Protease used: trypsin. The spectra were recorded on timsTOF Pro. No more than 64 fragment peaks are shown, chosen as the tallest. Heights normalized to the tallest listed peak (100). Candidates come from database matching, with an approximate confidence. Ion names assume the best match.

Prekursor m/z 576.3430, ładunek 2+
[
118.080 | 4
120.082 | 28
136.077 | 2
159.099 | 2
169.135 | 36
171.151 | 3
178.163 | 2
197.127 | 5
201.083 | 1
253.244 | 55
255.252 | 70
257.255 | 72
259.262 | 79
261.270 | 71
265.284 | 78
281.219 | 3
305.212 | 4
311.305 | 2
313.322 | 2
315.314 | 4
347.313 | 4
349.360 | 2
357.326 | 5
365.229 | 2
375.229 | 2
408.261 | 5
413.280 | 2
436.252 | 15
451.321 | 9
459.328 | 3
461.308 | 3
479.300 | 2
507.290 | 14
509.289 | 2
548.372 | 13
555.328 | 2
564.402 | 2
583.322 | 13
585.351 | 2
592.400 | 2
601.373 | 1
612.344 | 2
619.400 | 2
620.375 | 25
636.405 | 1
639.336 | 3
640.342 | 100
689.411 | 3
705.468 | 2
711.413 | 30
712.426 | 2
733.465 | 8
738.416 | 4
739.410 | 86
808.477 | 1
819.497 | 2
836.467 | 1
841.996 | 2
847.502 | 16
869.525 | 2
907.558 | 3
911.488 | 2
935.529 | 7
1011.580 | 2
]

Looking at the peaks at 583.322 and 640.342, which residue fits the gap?
Observed difference: 57.020. Matching residue: glycine (G). Residue mass: 57.021.

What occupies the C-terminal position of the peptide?
V (valine).

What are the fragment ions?
413.280 (y4); 436.252 (b1); 583.322 (b2); 640.342 (b3); 739.410 (b4); 836.467 (b5); 935.529 (b6); 408.261 (a1); 555.328 (a2); 612.344 (a3); 711.413 (a4); 120.082 (immonium F); 305.212 (intact tag)

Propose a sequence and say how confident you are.
  (tmtpro)-MFGVPVVV | confident, 98%

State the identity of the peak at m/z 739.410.
m/z 739.410 represents b4, namely the first 4 residues (MFGV), charge 1+.

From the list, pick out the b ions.
b1, b2, b3, b4, b5 and b6.